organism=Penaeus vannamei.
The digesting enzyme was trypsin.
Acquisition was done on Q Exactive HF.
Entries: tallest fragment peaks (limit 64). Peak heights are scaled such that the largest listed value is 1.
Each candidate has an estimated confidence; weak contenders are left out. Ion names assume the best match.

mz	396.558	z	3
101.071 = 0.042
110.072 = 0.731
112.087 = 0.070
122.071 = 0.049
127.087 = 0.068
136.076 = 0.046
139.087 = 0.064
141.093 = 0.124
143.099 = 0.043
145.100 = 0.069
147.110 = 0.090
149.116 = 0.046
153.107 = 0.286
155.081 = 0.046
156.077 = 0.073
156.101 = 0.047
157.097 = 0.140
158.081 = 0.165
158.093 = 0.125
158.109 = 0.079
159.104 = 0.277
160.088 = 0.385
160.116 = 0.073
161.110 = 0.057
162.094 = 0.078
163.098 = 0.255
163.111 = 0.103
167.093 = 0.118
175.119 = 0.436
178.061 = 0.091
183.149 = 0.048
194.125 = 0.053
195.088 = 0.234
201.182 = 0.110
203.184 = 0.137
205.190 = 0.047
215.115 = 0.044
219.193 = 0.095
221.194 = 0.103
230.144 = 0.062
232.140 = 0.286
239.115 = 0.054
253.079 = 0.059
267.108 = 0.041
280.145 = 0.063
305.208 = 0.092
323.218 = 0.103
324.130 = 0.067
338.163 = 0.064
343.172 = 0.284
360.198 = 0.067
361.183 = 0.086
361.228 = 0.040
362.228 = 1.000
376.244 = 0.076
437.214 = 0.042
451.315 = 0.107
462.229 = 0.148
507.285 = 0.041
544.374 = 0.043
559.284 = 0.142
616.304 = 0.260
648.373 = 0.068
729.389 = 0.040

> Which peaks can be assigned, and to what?
mz,ion
175.119,y1
361.183,y3
462.229,y4
559.284,y5
280.145,y5++
616.304,y6
729.389,y7
158.093,y1-NH3
343.172,y3-H2O
544.374,a3
112.087,imm R-NH3

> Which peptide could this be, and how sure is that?
- [iTRAQ8plex]-GPIGPTGER, near certain

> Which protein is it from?
Fibril-forming collagen alpha chain-like (C7M84_006818, A0A423TE44), residues 1275 to 1283 (other genes whose proteins hold it: 1).

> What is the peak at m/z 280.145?
The ion at m/z 280.145 is y5++, corresponding to the last 5 residues (PTGER), charge 2+.

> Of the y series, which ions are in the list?
y1, y3, y4, y5, y6 and y7.

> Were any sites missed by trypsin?
None present.